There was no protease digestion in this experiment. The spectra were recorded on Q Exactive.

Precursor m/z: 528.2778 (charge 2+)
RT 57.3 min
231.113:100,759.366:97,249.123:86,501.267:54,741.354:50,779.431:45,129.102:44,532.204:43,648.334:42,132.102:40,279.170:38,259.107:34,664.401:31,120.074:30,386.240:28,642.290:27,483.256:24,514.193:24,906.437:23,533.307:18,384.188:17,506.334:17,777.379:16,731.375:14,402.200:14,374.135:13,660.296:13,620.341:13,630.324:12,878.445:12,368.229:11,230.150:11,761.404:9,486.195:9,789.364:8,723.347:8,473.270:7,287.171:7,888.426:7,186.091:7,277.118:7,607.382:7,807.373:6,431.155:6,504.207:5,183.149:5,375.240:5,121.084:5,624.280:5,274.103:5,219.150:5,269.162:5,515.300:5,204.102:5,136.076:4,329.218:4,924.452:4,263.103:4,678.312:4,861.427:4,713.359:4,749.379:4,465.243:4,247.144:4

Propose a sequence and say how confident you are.
EFDGTKVFL (prob. 99%)

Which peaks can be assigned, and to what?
{"y1": 132.10, "int. VF-CO": 219.15, "int. TK": 230.15, "int. VF": 247.14, "a2": 249.12, "b2-H2O": 259.11, "int. FD": 263.10, "int. GTK-H2O": 269.16, "int. DGT": 274.10, "b2": 277.12, "y2": 279.17, "int. GTK": 287.17, "int. TKV": 329.22, "b3-H2O": 374.14, "int. KVF": 375.24, "int. GTKV": 386.24, "int. DGTK": 402.20, "b4-H2O": 431.16, "y4": 506.33, "b5-H2O": 532.20, "y5": 607.38, "b6-H2O": 660.30, "y6": 664.40, "b6": 678.31, "a7": 749.38, "b7-H2O": 759.37, "b7": 777.38, "y7": 779.43, "b8-H2O": 906.44, "b8": 924.45}

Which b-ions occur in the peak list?
b2, b6, b7 and b8.

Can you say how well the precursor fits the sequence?
Referenced to the computed m/z of 528.2740, the error is +7.1 ppm.

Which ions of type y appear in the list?
y1, y2, y4, y5, y6 and y7.

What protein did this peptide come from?
tRNA (cytosine(72)-C(5))-methyltransferase NSUN6 (NSUN6, Q8TEA1), residues 164 to 172.